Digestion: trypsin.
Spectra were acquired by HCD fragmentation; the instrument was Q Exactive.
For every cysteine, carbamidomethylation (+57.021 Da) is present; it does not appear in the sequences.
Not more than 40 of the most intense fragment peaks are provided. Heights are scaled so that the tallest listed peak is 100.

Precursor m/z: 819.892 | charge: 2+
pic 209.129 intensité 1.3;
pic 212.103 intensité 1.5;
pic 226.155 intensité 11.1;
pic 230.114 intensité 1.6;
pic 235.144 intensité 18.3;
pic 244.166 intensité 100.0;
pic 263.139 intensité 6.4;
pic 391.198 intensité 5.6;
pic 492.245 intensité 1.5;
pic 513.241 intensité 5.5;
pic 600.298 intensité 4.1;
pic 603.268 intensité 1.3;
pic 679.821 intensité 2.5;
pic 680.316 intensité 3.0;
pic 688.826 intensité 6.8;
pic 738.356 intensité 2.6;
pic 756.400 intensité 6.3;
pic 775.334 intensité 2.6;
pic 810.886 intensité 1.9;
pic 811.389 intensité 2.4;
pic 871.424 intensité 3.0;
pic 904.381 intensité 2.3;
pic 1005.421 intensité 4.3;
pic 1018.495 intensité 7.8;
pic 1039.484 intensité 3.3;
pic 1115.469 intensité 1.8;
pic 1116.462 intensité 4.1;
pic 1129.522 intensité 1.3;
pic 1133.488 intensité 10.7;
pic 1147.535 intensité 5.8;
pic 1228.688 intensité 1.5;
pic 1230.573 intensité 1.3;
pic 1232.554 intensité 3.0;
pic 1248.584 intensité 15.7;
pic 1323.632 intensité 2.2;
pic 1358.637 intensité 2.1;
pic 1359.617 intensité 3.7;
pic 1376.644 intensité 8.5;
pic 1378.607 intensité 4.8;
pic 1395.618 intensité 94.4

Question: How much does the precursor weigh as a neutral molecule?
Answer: Neutral mass: 1637.769 Da; formula: (m/z − 1.00728) × 2.

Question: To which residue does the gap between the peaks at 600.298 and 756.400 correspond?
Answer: A gap of 156.102 fits arginine (R), residue mass 156.101.

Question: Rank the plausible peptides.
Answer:
1. YVQTEFDRPGSDPK, 0.99

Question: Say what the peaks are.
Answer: 212.103 int(QT-18), 226.155 y2-18, 230.114 int(QT), 235.144 a2, 244.166 y2, 263.139 b2, 391.198 b3, 492.245 b4, 600.298 y6, 679.821 y12-18^2, 680.316 y12-17^2, 688.826 y12^2, 738.356 y13^2, 756.400 y7, 810.886 p-18^2, 811.389 p-18^2 M+1, 871.424 y8, 1018.495 y9, 1039.484 b8, 1129.522 y10-18, 1147.535 y10, 1230.573 y11-18, 1248.584 y11, 1358.637 y12-18, 1359.617 y12-17, 1376.644 y12, 1395.618 b12

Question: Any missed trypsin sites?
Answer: Zero.

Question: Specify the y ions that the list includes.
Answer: y2, y6, y7, y8, y9, y10, y11, y12 and y13.